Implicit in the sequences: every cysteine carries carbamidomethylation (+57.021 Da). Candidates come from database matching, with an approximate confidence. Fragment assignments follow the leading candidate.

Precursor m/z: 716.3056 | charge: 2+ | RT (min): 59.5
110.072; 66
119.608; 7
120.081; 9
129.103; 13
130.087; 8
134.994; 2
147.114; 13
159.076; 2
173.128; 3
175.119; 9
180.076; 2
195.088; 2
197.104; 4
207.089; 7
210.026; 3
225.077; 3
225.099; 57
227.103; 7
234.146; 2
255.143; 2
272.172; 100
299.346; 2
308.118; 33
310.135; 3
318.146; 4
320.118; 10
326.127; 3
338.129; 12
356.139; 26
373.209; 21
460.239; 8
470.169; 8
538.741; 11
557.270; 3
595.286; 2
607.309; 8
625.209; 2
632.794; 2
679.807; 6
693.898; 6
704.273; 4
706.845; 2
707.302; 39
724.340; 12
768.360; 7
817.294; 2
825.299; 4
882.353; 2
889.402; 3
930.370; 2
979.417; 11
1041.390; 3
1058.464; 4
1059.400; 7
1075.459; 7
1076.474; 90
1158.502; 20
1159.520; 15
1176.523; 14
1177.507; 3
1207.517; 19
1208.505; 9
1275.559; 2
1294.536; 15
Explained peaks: 147.114 -> y1 +K, 373.209 -> y3 +PE, 460.239 -> y4 +S, 607.309 -> y5 +F, 882.353 -> y7 +CD, 979.417 -> y8 +P, 1076.474 -> y9 +P, 538.741 -> y9++, 1207.517 -> y10 +M, 1294.536 -> y11 +S, 225.099 -> b2 +HS, 356.139 -> b3 +M, 825.299 -> b7, 1059.400 -> b9 +FS, 129.103 -> y1-H2O, 130.087 -> y1-NH3, 1058.464 -> y9-H2O, 207.089 -> b2-H2O, 338.129 -> b3-H2O, 1041.390 -> b9-H2O, 197.104 -> a2, 707.302 -> precursor-H2O++, 227.103 -> int(PE), 470.169 -> int(PPCD), 704.273 -> int(PPCDFS), 110.072 -> H immonium, 120.081 -> F immonium
First choice: HSMPPCDFSPEK
P(correct): 99%
Modifications: only the fixed ones
Theoretical neutral mass: 1430.5959 Da
Error: +0.5 ppm
Share of listed intensity explained: 60%
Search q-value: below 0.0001
From protein: Alanine--glyoxylate aminotransferase 2, mitochondrial (Agxt2, Q3UEG6)
Protein positions: 45-56
Order not fixed by the main ion series: C6-D7, P10-E11

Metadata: The sample comes from Mus musculus. Sample conditions: material: primary hepatocytes; genotype: liver-specific Cluh knockout. Cleaved with trypsin. Acquisition details: instrument Q Exactive, fragmentation HCD.